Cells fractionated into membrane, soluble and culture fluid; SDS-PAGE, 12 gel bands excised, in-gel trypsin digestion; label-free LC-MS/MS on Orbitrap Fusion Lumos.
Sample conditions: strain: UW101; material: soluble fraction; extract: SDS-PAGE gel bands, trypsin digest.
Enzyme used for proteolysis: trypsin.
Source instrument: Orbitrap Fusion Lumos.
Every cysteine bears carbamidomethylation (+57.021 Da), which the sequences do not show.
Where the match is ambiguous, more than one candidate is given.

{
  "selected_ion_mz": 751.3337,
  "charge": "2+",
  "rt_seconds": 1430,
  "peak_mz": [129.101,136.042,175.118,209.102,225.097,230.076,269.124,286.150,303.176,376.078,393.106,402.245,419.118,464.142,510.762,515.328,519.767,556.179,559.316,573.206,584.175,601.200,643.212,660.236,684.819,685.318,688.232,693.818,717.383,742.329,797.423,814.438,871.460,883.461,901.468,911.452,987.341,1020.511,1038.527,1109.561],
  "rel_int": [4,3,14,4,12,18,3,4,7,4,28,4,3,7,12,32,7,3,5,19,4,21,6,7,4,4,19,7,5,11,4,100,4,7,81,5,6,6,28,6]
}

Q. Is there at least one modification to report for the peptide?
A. Yes. What should be reported: dioxidation on M3.

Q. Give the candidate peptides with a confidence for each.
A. DNM[+31.9898]AHSPSDLVQR, 90%

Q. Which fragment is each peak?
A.
y1+	175.118
y2+	303.176
y3+	402.245
y4+	515.328
y6+	717.383
y7+	814.438
y8+	901.468
y9+	1038.527
y9++	519.767
y10+	1109.561
y12++	693.818
b2+	230.076
b3+	393.106
b4+	464.142
b5+	601.200
b6+	688.232
b9+	987.341
y2-NH3+	286.150
y8-H2O+	883.461
y9-H2O+	1020.511
y9-H2O++	510.762
y12-H2O++	684.819
b3-NH3+	376.078
b5-NH3+	584.175
a5+	573.206
a6+	660.236
parent-H2O++	742.329
internal-AH	209.102
internal-HS	225.097
y12-H2O++ isotope	685.318

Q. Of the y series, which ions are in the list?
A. y1, y2, y3, y4, y6, y7, y8, y9, y10 and y12.

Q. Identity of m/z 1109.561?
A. The peak at m/z 1109.561 is the ion y10+, which here means the last 10 residues (AHSPSDLVQR), charge 1+.

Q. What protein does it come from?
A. Protein translocase subunit SecA (secA, A5F9W6), residues 280 to 292.